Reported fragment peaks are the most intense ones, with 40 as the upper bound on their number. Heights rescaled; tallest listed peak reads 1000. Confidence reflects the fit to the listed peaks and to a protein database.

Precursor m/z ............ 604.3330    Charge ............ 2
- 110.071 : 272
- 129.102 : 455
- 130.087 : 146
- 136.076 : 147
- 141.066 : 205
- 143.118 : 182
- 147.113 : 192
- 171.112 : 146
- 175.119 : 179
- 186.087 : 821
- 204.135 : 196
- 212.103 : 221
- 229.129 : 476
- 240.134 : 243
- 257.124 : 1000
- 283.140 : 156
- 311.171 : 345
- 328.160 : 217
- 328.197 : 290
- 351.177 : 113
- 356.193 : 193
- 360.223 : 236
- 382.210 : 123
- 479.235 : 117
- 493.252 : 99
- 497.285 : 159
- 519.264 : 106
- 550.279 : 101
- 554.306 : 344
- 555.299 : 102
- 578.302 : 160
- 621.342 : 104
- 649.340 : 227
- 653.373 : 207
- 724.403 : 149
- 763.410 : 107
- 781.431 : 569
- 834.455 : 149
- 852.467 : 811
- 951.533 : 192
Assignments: 147.113 y1+; 204.135 y2+; 360.223 y4+; 497.285 y5+; 554.306 y6+; 653.373 y7+; 724.403 y8+; 781.431 y9+; 852.467 y10+; 951.533 y11+; 186.087 b3+; 257.124 b4+; 356.193 b5+; 129.102 y1-H2O+; 130.087 y1-NH3+; 229.129 a4+; 328.197 a5+; 143.118 internal AV-CO; 171.112 internal AV; 351.177 internal VGHG; 110.071 imm(H)
Likeliest peptide: GGAAVAGAVGHGVGK 0.99
PTMs: none; Chemical formula: C51H86N18O16; Monoisotopic mass: 1206.6469 Da; Mass error: +3.7 ppm; Matched intensity: 70%; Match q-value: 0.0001; Protein: Transmembrane protein (NCU03263, Q7SEG5); Position in protein: 1245-1259; Precursor neutral mass: 1206.651 Da

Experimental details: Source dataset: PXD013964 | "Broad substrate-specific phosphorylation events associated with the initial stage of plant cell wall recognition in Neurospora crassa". Sample origin: Neurospora crassa. Sample conditions: strain: FGSC 2489; genotype: wild type; medium: Vogel's salts, pre-grown on 2% sucrose; treatment: glucomannodextrins; dose: 2 mM; time: 2 minute. Protease used: trypsin. MS used: Q Exactive.